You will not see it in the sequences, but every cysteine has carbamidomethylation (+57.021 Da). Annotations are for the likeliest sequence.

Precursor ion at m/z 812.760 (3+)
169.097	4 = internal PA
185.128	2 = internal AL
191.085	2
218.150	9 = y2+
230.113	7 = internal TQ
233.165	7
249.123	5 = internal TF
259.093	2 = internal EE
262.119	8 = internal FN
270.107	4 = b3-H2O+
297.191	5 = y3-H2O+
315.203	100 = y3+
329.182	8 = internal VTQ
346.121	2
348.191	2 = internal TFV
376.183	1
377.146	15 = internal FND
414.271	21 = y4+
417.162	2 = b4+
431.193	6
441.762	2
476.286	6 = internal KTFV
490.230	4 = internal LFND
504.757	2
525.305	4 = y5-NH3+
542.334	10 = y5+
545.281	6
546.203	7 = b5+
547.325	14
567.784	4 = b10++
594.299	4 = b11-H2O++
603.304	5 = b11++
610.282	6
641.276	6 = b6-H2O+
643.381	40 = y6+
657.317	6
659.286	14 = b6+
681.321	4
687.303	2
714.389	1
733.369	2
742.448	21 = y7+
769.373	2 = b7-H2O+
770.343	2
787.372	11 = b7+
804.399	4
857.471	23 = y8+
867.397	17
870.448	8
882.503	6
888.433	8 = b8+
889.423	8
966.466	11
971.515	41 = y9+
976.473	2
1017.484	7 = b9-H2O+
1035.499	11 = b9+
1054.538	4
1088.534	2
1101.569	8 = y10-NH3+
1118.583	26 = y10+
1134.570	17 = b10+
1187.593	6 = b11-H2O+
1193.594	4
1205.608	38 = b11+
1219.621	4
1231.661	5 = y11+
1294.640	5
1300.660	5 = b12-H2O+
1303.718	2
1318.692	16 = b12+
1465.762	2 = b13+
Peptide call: ASEEELKTFVALFNDVTQVPAK (confidence 99%)
Elemental formula: C110H174N26O36
Monoisotopic mass: 2435.2584 Da
Matched intensity: 79%
Cleavages seen: 17 of 21
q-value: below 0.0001
Organism: Caenorhabditis elegans
Order not shown by the fragments: A1-E4, A21-K22

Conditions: Material from Caenorhabditis elegans was analysed. Experimental condition: material: whole worms; extract: tryptic digest of worm lysate. Peptides were produced with trypsin as the protease. Acquired on Q Exactive.